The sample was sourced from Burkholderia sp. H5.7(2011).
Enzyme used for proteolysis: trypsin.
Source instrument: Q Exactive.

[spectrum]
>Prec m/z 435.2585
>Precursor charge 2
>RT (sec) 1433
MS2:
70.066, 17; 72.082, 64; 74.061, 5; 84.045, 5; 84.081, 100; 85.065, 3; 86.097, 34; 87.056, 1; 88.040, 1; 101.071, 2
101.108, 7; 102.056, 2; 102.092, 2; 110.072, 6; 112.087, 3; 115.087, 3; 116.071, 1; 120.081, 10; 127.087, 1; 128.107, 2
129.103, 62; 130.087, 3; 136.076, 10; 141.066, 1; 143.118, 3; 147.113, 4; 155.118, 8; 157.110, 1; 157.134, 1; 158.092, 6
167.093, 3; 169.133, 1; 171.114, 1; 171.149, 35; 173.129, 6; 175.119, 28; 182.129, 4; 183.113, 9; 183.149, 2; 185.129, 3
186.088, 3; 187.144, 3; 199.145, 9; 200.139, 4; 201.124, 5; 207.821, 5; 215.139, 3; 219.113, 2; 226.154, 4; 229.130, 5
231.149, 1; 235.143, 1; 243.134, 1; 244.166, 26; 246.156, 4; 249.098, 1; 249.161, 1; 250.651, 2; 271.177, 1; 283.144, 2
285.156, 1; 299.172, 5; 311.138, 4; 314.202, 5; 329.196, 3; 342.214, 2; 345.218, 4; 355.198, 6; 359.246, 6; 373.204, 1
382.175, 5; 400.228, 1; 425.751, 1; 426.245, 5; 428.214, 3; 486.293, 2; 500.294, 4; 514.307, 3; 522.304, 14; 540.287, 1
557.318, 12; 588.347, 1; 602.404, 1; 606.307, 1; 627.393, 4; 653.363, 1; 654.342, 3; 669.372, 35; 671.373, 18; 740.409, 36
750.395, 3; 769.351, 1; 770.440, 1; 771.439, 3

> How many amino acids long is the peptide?
8 amino acid residues.

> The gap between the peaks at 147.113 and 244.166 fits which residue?
It works out to 97.053, which fits proline (P) (residue mass 97.053).

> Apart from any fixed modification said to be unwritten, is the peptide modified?
None.

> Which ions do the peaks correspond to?
147.113 y1+ +K, 244.166 y2+ +P, 486.293 y4+ +LE, 671.373 y6+ +NA, 770.440 y7+ +V, 199.145 b2+ +VV, 129.103 y1-H2O+, 130.087 y1-NH3+, 226.154 y2-H2O+, 355.198 y3-H2O+, 653.363 y6-H2O+, 654.342 y6-NH3+, 171.149 a2+, 285.156 internal-VNA, 299.172 internal-NAL, 428.214 internal-NALE, 70.066 imm P, 72.082 imm V, 84.045 imm E-H2O, 84.081 imm K-NH3, 86.097 imm L/I, 87.056 imm N, 101.108 imm K, 102.056 imm E

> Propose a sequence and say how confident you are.
VVNALEPK (very high)

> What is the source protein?
ABC transporter ATP-binding protein (C5615_19190, A0A2S8IPJ6, Burkholderia cepacia), residues 67 to 74; number of other genes with the same peptide: 11.